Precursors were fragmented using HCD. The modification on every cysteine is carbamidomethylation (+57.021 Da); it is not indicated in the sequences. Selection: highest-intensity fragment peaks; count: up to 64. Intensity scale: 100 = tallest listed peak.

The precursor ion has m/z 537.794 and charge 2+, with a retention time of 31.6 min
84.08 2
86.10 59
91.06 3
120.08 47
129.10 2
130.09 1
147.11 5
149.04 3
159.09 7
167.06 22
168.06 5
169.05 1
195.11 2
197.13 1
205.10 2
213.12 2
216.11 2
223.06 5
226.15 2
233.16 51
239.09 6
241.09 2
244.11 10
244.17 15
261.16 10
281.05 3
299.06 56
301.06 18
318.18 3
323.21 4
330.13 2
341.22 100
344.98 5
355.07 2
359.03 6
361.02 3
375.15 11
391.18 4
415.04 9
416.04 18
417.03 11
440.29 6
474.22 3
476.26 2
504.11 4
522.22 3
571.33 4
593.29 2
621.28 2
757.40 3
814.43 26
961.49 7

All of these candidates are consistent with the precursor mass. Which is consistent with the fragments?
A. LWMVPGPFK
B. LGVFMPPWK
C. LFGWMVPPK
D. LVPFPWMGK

C: LFGWMVPPK. A count of matched b and y ions gives 2 for A, 2 for B, 10 for C and 2 for D.

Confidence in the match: 0.99
Labelled peaks: {"y1+": 147.11, "y2+": 244.17, "y3+": 341.22, "y4+": 440.29, "y5+": 571.33, "y6+": 757.40, "y7+": 814.43, "y8+": 961.49, "b2+": 261.16, "b3+": 318.18, "y1-H2O+": 129.10, "y1-NH3+": 130.09, "y2-H2O+": 226.15, "y3-H2O+": 323.21, "a2+": 233.16, "PP internal": 195.11, "VP internal": 197.13, "FG internal": 205.10, "GW-CO internal": 216.11, "GW internal": 244.11, "GWM internal": 375.15, "FGW internal": 391.18, "GWMV internal": 474.22, "FGWM internal": 522.22, "imm K-NH3": 84.08, "imm L/I": 86.10, "imm F": 120.08, "imm W": 159.09}